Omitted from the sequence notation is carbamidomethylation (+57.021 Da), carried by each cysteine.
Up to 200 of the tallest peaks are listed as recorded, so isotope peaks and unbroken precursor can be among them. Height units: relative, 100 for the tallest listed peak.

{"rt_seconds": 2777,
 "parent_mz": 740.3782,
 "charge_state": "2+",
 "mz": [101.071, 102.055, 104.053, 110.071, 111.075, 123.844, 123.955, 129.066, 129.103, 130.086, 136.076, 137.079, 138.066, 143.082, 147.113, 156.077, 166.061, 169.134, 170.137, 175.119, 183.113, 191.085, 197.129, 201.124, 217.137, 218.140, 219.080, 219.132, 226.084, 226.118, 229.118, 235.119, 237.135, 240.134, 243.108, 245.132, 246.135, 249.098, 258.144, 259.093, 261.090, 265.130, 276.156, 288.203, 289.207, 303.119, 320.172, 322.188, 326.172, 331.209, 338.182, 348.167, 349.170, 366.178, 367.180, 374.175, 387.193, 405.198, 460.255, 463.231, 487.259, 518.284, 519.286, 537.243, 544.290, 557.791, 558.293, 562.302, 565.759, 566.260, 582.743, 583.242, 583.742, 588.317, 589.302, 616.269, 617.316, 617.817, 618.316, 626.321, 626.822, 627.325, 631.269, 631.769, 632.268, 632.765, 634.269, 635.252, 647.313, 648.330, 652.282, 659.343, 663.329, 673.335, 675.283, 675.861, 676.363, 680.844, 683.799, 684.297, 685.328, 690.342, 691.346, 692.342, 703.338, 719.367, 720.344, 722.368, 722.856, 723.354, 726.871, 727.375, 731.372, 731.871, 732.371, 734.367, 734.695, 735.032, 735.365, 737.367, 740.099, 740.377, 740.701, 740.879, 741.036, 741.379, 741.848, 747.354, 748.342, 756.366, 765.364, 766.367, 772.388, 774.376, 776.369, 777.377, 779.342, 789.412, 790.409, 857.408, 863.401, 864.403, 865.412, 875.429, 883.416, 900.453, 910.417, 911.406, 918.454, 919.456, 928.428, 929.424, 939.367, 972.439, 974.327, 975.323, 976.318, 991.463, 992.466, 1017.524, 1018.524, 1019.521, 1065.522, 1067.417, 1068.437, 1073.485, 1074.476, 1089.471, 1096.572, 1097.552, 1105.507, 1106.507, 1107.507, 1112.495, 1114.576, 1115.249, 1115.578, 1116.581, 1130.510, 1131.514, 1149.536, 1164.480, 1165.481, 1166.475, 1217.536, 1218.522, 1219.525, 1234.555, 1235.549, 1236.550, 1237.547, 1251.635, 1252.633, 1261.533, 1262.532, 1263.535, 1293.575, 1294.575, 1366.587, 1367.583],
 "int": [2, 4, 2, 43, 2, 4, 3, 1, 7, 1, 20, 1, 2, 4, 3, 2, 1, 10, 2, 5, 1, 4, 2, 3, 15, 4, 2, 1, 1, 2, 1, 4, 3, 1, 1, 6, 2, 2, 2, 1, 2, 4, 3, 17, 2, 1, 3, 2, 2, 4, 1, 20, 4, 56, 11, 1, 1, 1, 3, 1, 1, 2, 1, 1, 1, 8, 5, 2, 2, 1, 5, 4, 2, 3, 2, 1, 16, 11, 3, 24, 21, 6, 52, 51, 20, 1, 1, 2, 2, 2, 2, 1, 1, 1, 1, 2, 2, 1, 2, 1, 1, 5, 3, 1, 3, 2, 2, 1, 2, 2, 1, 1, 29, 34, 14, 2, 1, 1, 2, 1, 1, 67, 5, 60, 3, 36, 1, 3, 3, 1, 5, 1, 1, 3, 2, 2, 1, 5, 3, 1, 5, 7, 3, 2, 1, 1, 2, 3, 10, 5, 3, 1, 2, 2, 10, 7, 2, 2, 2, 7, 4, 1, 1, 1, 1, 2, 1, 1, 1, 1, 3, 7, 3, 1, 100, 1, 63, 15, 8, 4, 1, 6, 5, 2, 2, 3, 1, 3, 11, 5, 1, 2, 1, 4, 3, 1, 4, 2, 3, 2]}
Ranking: {"EVHPVEVTEEGVR": "confident"}
Modified residues: none
Cleavages seen: 10 of 12
Annotated peaks:
102.055  a1
110.071  imm H
111.075  imm H 13C
169.134  internal PV-CO
170.137  internal PV-CO 13C
175.119  y1
197.129  internal PV
201.124  a2
229.118  b2
235.119  internal HP
237.135  internal VH
259.093  internal EE
326.172  internal PVE
331.209  y3
338.182  a3
348.167  b3-H2O
349.170  b3-H2O 13C
366.178  b3
367.180  b3 13C
460.255  y4
463.231  b4
544.290  b5-H2O
557.791  y10²⁺
558.293  y10²⁺ 13C
562.302  b5
617.316  y11-H2O²⁺
617.817  y11-H2O²⁺ 13C
618.316  y11-H2O²⁺ 13C2
626.321  y11²⁺
626.822  y11²⁺ 13C
627.325  y11²⁺ 13C2
673.335  b6-H2O
675.861  y12²⁺
676.363  y12²⁺ 13C
690.342  y6
691.346  y6 13C
731.372  prec-H2O²⁺
731.871  prec-H2O²⁺ 13C
732.371  prec-H2O²⁺ 13C2
740.377  prec²⁺
740.879  prec²⁺ 13C
741.379  prec²⁺ 13C2
789.412  y7
790.409  y7 13C
918.454  y8
919.456  y8 13C
1017.524  y9
1018.524  y9 13C
1019.521  y9 13C2
1096.572  y10-H2O
1097.552  y10-NH3
1114.576  y10
1115.578  y10 13C
1116.581  y10 13C2
1149.536  b10
1251.635  y11
1252.633  y11 13C
Apparently also in the isolation window: IMENQSEELEEK [z=2] - y1 147.113, b2 245.132, y2 276.156, b3 374.175, y3 405.198, y4 518.284, y6 776.369, y7 863.401, y8 991.463, b9 1074.476, y9 1105.507

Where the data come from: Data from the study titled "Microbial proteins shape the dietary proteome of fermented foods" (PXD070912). Metaproteomic survey of 17 fermented foods, each analysed in triplicate, to measure how much microbial protein contributes to the food proteome. This subset holds three tempeh runs. Conditions of this sample: material: tempeh; extract: SDS lysate, S-Trap tryptic peptides. The protein sample was treated with trypsin for digestion. Instrument: Orbitrap Exploris 480, HCD.